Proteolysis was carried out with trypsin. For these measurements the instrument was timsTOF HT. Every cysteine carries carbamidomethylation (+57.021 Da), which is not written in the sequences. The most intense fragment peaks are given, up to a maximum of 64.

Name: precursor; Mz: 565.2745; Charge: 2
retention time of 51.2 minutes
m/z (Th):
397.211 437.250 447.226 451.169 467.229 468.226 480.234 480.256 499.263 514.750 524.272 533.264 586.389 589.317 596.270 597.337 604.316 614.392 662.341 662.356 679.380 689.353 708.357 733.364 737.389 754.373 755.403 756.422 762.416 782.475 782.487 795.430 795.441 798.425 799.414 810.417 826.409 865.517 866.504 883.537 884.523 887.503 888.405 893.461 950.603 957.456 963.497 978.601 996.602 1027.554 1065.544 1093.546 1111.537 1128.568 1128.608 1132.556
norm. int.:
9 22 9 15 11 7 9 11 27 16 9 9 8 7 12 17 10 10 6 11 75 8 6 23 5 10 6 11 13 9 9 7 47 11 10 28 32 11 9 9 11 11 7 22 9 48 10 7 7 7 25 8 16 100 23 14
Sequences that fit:
* TAM[+15.9949]MIEYVR	55%
* TAMM[+15.9949]IEYVR	40%
Too few site-determining ions to place the modification firmly.
Protein: Uncharacterized protein (A0A6M4B9Q4)
Protein positions: 78-86
Precursor neutral mass: 1128.534 Da
Marked peaks (best match): 437.250 -> y3, 451.169 -> b4, 514.750 -> y8^2, 662.356 -> y5-NH3, 679.380 -> y5, 810.417 -> y6, 893.461 -> y7-CH4SO, 957.456 -> y7